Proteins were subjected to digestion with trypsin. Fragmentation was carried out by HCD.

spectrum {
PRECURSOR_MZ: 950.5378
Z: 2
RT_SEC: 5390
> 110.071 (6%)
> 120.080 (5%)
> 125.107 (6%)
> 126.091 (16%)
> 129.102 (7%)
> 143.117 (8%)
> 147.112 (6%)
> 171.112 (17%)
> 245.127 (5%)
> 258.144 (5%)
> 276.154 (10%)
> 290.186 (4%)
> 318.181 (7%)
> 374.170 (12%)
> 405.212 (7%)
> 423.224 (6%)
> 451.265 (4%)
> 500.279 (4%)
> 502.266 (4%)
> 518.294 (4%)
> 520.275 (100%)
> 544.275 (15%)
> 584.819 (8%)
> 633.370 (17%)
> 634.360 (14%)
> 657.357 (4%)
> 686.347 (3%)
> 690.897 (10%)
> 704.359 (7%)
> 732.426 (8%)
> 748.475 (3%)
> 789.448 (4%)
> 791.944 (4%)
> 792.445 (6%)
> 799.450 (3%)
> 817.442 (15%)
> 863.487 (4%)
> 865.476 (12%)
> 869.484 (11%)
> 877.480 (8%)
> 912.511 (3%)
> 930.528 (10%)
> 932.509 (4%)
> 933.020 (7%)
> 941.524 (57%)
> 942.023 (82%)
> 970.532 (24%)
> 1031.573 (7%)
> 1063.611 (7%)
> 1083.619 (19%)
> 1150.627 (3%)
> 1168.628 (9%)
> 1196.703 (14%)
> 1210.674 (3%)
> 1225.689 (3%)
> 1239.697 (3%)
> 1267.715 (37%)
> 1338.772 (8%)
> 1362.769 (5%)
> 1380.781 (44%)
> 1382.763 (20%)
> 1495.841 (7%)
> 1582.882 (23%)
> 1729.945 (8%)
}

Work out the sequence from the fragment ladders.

From precursor m/z 950.5378 and charge 2+, the neutral mass comes to 1899.061 Da.

y series, read from the C-terminus, beginning at water plus a proton (19.018):
y1 147.112: +128.094 = K
y2 276.154: +129.042 = E
y3 423.224: +147.070 = F
y4 520.275: +97.051 = P
y6 732.426: +212.151 = perhaps L/I + V (order unknown)
y7 869.484: +137.058 = H
y8 970.532: +101.048 = T
y9 1083.619: +113.087 = L/I
y10 1196.703: +113.084 = L/I
y? 1382.763: +186.060 = perhaps W, or A + D, or E + G (order unknown)
y? 1495.841: +113.078 = L/I
y? 1582.882: +87.041 = S
y? 1729.945: +147.063 = F
The whole peptide (MH+) lies 170.12 above the last y ion, matching perhaps A + V, or G + L/I (order unknown)

The b-ion series, read from the N-terminus, with a start of 1.007 (one proton):
b? 171.112: +170.105 = perhaps A + V, or G + L/I (order unknown)
b? 318.181: +147.069 = F
b? 405.212: +87.031 = S
b? 518.294: +113.082 = L/I
b? 704.359: +186.065 = perhaps W, or A + D, or E + G (order unknown)
b? 817.442: +113.083 = L/I
b? 930.528: +113.086 = L/I
b? 1031.573: +101.045 = T
b? 1168.628: +137.055 = H
b? 1380.781: +212.153 = perhaps L/I + V (order unknown)

Result: (170.105 Da)FSL(186.065 Da)LLTH(212.153 Da)PFEK, incomplete where a mass is shown. Each L may be isoleucine.

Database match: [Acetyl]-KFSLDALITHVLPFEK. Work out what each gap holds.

170.105 = [Acetyl]-K (calculated 170.106)
186.065 = DA (calculated 186.064)
212.153 = VL (calculated 212.152)
Its calculated mass is 1899.051 Da, and the precursor gives 1899.061.

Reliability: very strong
Peak assignments:
ion	m/z
imm H	110.071
imm F	120.080
y_1-H2O+	129.102
a_1+	143.117
y_1+	147.112
b_1+	171.112
internal PF	245.127
y_2-H2O+	258.144
y_2+	276.154
a_2+	290.186
b_2+	318.181
internal PFE	374.170
b_3+	405.212
y_3+	423.224
internal ITHV	451.265
y_4-H2O+	502.266
b_4+	518.294
y_4+	520.275
b_10++	584.819
b_11++	634.360
b_6-H2O+	686.347
b_12++	690.897
b_6+	704.359
y_6+	732.426
a_7+	789.448
y_14++	791.944
y_14++ 13C	792.445
b_7+	817.442
y_15++	865.476
y_7+	869.484
b_15++	877.480
b_8-H2O+	912.511
b_8+	930.528
precursor-H2O++	941.524
precursor-NH3++	942.023
y_8+	970.532
b_9+	1031.573
y_9+	1083.619
b_10-H2O+	1150.627
b_10+	1168.628
y_10+	1196.703
b_12-H2O+	1362.769
b_12+	1380.781
y_12+	1382.763
y_13+	1495.841
y_14+	1582.882
y_15+	1729.945